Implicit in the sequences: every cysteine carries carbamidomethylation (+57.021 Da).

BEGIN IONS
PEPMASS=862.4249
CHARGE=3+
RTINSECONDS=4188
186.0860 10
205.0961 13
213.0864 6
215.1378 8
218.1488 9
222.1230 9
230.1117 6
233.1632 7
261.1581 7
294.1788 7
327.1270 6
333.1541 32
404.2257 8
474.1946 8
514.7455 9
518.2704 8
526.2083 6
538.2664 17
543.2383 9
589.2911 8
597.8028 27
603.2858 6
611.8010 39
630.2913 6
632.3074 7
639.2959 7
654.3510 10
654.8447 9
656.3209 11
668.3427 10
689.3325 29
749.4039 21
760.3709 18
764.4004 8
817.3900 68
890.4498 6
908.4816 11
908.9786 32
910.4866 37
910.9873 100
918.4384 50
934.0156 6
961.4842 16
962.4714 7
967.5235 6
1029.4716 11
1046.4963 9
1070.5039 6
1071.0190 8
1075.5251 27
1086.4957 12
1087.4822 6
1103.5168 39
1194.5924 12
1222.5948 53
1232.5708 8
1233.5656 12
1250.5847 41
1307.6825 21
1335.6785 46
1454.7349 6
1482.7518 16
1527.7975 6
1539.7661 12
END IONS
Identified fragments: {"GQ internal": 186.0860, "b2": 205.0961, "PD internal": 213.0864, "y2": 218.1488, "QT internal": 230.1117, "LF-CO internal": 233.1632, "LF internal": 261.1581, "PDN internal": 327.1270, "b3": 333.1541, "y3": 404.2257, "PDNF internal": 474.1946, "y10-H2O(2+)": 514.7455, "y4": 518.2704, "b9(2+)": 538.2664, "b10-NH3(2+)": 603.2858, "b10(2+)": 611.8010, "y5": 632.3074, "b11(2+)": 668.3427, "y6": 689.3325, "b6": 749.4039, "y7": 760.3709, "y8": 817.3900, "y9": 918.4384, "b8": 961.4842, "y10-NH3": 1029.4716, "y10": 1046.4963, "b9": 1075.5251, "y11-NH3": 1086.4957, "y11": 1103.5168, "a10": 1194.5924, "b10": 1222.5948, "y12-H2O": 1232.5708, "y12-NH3": 1233.5656, "y12": 1250.5847, "a11": 1307.6825, "b11": 1335.6785, "b12": 1482.7518, "b13": 1539.7661}
Candidate peptides: {"FGQLFRPDNFIFGQTGAGNNWAK": "99%"}
Molecular formula: C120H169N33O32; Monoisotopic mass: 2584.2611 Da; Precursor error: -3.2 ppm; Species: Homo sapiens; Observed mass: 2584.253 Da; Order taken from the database: F1-G2, L4-R6, P7-D8, A22-K23

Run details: The sample originates from Homo sapiens. Sample details: strain: HCA2-hTert; material: primary fibroblasts; genotype: ATG5 knockout; treatment: heavy SILAC labeling (13C6 Arg, 13C6 Lys); time: 4 days of labeling; medium: SILAC MEM with 15% dialyzed FBS; setting: confluent quiescent culture; fraction: 8. Which fragmentation method? HCD.